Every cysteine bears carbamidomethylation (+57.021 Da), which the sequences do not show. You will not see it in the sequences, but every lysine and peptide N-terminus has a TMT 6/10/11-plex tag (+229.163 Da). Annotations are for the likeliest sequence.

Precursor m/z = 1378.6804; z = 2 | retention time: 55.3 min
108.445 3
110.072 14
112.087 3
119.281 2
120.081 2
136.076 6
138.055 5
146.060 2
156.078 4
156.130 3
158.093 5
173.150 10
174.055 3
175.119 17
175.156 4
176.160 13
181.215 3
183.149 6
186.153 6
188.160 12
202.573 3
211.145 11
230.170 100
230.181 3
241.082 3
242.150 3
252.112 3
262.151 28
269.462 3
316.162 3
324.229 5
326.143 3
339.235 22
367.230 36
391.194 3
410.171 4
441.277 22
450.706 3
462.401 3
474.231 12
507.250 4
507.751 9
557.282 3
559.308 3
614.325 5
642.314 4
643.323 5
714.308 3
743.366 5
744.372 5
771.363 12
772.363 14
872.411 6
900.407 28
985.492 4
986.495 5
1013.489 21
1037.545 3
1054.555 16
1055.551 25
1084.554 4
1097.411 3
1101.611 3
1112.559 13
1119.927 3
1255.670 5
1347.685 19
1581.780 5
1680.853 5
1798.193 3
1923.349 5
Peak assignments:
110.072: imm H
112.087: imm R-NH3
136.076: imm Y
158.093: y1-NH3+
175.119: y1+
230.170: whole tag
262.151: y2+
324.229: int(PLI)
339.235: a1+
367.230: b1+
391.194: y3+
474.231: y4-CH4SO+
614.325: a3+
642.314: b3+
743.366: a4+
771.363: b4+
872.411: a5+
900.407: b5+
985.492: a6+
1013.489: b6+
1054.555: y9-CH4SO+
1112.559: b7+
Candidate: HGW[Dioxidation]EELVYYTVPLIQEM[Oxidation]ESR
Confidence: unlikely, 35%
Not ruled out: none

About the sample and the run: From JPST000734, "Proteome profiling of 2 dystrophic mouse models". Organism(s): Mus musculus. Recorded for this sample: strain: C57BL/6 background; material: tibialis anterior muscle; health: mixed: healthy and Duchenne muscular dystrophy models; time: 80 weeks of age; multiplexed genotypes: wild type, mdx, mdx52 (3 mice each); fraction: IEF fraction 46. The digest was prepared with trypsin. The instrument was Q Exactive, and the fragmentation method was HCD.